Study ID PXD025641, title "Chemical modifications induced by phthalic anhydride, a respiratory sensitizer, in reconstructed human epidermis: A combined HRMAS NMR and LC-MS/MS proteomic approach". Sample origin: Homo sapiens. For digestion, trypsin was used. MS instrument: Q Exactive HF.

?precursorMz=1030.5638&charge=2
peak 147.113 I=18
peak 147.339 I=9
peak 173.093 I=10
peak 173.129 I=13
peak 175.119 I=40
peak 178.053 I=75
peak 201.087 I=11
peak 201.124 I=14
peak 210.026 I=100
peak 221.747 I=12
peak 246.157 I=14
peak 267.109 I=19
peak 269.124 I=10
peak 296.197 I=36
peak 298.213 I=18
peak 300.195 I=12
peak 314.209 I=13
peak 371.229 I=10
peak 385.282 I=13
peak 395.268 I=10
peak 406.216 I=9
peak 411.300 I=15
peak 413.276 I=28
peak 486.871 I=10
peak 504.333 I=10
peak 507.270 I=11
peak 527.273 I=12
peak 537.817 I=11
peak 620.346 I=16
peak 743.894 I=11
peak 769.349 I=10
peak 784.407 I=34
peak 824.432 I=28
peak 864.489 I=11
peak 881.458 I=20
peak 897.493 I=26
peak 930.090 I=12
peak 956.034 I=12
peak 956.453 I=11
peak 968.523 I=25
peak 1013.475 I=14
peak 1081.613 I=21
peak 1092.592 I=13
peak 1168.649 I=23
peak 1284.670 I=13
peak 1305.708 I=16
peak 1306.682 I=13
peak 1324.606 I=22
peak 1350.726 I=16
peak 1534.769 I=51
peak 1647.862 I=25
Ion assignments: a2 at 173.129, y1 at 175.119, b2 at 201.124, y2 at 246.157, b3-H2O at 296.197, int LAI at 298.213, int SLV at 300.195, b3 at 314.209, int IGSI at 371.229, a4 at 385.282, b4-H2O at 395.268, b4 at 413.276, y5 at 527.273, y8 at 784.407, y17++ at 824.432, y9 at 897.493, y10 at 968.523, y11 at 1081.613, y12 at 1168.649, y13 at 1305.708, y16 at 1534.769, y17 at 1647.862
Candidate: ISLVLGGDHSLAIGSISGHAR, probability 99%
Modifications: none | Calculated monoisotopic mass: 2059.1174 Da | Matched intensity: 48% | Bond coverage: 13 of 20 | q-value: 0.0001 | Neutral mass: 2059.113 Da | Stretches of unproven order: I1-S2, G6-D8, G14-I16, S17-H19